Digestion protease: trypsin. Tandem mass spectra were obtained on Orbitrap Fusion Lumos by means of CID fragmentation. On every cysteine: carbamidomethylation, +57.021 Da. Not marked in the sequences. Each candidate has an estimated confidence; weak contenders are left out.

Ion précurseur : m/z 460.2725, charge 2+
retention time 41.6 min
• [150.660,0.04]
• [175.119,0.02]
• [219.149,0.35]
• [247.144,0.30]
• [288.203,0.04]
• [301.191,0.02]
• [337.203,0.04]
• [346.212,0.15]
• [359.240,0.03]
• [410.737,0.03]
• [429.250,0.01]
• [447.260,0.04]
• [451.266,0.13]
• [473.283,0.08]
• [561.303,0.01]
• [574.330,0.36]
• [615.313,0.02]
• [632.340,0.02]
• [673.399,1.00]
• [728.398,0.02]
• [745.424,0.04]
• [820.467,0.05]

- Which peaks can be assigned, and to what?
  175.119 is y1, 288.203 is y2, 359.240 is y3, 473.283 is y4, 574.330 is y5, 673.399 is y6, 337.203 is y6(2+), 820.467 is y7, 410.737 is y7(2+), 247.144 is b2, 346.212 is b3, 447.260 is b4, 561.303 is b5, 632.340 is b6, 745.424 is b7, 429.250 is b4-18, 615.313 is b6-17, 728.398 is b7-17, 219.149 is a2, 451.266 is parent-18(2+)

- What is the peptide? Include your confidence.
  1) VFVTNALR, probability 99%

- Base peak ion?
  m/z: 673.399 | Ion: y6 | Description: the last 6 residues (VTNALR), charge 1+

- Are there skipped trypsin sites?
  Missed cleavages: none.

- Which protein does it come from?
  Propanediol dehydratase-reactivating factor large subunit (pduG, O31043, Salmonella typhimurium), residues 528 to 535 (other genes whose proteins hold it: 19).